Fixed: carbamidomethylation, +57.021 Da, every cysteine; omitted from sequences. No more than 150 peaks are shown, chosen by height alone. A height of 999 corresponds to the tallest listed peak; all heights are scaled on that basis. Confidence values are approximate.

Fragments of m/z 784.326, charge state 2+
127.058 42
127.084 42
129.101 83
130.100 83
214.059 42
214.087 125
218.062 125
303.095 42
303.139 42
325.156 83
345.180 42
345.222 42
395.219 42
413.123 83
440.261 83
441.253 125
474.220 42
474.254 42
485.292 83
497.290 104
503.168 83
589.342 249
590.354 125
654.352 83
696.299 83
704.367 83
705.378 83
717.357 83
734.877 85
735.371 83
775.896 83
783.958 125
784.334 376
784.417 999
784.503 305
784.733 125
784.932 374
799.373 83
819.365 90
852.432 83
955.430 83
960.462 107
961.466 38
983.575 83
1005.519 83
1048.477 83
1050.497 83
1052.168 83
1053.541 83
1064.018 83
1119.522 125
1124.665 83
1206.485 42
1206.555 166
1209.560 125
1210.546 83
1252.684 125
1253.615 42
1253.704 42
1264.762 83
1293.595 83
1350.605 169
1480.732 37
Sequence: GCGSSADNDDPFLGR - very high
PTMs: only the fixed ones
Matched intensity: 21%
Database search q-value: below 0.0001
Observed mass: 1566.637 Da
Order not fixed by the main ion series: G1-C2, D7-D9, P11-F12, L13-R15
Fragment assignments: 345.222 = y3, 589.342 = y5, 704.367 = y6, 1048.477 = y9, 1119.522 = y10, 1206.555 = y11, 1293.595 = y12, 1350.605 = y13, 218.062 = b2, 784.334 = precursor^2+

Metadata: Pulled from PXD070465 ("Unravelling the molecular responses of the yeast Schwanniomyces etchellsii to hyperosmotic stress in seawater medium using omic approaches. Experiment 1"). The peptides come from proteins digested with trypsin. The experiment used TripleTOF 6600+ as its mass spectrometer.